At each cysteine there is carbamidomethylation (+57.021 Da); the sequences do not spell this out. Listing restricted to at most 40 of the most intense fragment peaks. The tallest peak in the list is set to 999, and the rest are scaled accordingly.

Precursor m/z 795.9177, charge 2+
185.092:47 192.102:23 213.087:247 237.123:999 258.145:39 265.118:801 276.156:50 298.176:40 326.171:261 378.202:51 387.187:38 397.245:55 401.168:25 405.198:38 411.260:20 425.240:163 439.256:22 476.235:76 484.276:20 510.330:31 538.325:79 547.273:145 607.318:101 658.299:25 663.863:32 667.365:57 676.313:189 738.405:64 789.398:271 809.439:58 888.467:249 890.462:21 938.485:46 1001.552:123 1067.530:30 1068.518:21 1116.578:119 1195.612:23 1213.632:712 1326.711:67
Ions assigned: 276.156 (y2), 405.198 (y3), 476.235 (y4), 547.273 (y5), 676.313 (y6), 789.398 (y7), 888.467 (y8), 1001.552 (y9), 1116.578 (y10), 1213.632 (y11), 607.318 (y11²⁺), 1326.711 (y12), 663.863 (y12²⁺), 265.118 (b2), 378.202 (b3), 258.145 (y2-H2O), 387.187 (y3-H2O), 658.299 (y6-H2O), 1195.612 (y11-H2O), 237.123 (a2), 185.092 (internal PD-CO), 213.087 (internal PD), 326.171 (internal LPD), 401.168 (internal EAAE), 425.240 (internal PDIV), 439.256 (internal LPDI), 538.325 (internal PDIVI), 667.365 (internal PDIVIE)
Plausible peptides:
* TYLPDIVIEAAEEK (secure, 99%)
Mods: none; Chemical formula: C72H115N15O25; Theoretical neutral mass: 1589.8189 Da; Intensity explained: 92%; Backbone bonds with an ion: 11 of 13; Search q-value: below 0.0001; Measured neutral mass: 1589.821 Da

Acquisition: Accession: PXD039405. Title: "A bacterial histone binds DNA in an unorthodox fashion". Sample conditions: organism: Bdellovibrio bacteriovorus; material: cells; extract: whole cell extract; method: Q Exactive, HCD, 120 min gradient. Digestion of the proteins employed trypsin. MS2 fragmentation method: HCD.